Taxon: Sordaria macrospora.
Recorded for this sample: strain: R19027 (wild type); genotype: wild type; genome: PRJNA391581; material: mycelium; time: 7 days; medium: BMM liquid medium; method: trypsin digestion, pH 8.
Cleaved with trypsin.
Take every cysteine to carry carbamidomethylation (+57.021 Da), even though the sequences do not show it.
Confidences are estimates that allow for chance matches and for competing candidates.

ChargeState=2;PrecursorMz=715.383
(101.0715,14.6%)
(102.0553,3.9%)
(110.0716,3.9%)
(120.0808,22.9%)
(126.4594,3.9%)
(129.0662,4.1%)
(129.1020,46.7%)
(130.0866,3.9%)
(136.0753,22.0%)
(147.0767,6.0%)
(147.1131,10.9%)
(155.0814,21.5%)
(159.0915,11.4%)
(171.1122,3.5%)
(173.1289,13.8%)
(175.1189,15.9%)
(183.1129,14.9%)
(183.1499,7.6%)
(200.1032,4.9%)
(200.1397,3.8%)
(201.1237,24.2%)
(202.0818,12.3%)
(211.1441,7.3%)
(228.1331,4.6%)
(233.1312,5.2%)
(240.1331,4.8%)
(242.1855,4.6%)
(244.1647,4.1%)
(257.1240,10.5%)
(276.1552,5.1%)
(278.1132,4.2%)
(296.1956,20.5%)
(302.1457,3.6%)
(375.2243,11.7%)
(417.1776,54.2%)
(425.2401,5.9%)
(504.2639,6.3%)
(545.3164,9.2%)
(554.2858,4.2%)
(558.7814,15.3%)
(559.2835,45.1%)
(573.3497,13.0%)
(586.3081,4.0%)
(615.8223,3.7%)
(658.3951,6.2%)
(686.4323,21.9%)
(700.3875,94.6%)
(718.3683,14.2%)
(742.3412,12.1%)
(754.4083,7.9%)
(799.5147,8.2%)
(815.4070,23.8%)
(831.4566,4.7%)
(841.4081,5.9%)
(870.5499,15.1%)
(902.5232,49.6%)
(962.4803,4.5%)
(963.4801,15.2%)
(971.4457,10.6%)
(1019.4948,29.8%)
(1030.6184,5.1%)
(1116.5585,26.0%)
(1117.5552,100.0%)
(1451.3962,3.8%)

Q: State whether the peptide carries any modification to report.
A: No modification to report.

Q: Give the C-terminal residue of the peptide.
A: That is lysine (K).

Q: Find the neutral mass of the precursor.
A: Applying (m/z − 1.00728) × 2 yields 1428.751 Da.

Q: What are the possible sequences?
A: ISLPGFDPVEVEK [99%]

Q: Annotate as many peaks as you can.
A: 102.0553 (imm E) | 120.0808 (imm F) | 129.1020 (y1-H2O) | 130.0866 (y1-NH3) | 147.1131 (y1) | 173.1289 (a2) | 183.1129 (b2-H2O) | 201.1237 (b2) | 276.1552 (y2) | 296.1956 (b3-H2O) | 375.2243 (y3) | 417.1776 (int. PGFD) | 425.2401 (int. PVEV) | 504.2639 (y4) | 554.2858 (int. PVEVE) | 558.7814 (y10(2+)) | 586.3081 (y5-NH3) | 700.3875 (y6) | 815.4070 (y7) | 962.4803 (y8) | 1019.4948 (y9) | 1116.5585 (y10)

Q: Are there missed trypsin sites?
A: Zero missed sites.

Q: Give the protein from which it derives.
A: Branched-chain-amino-acid aminotransferase (SMACR_05595, A0A8S8ZEV9), residues 145 to 157.

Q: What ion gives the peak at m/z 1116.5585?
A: That's y10 at m/z 1116.5585, in other words the last 10 residues (PGFDPVEVEK), charge 1+.

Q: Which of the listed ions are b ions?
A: b2.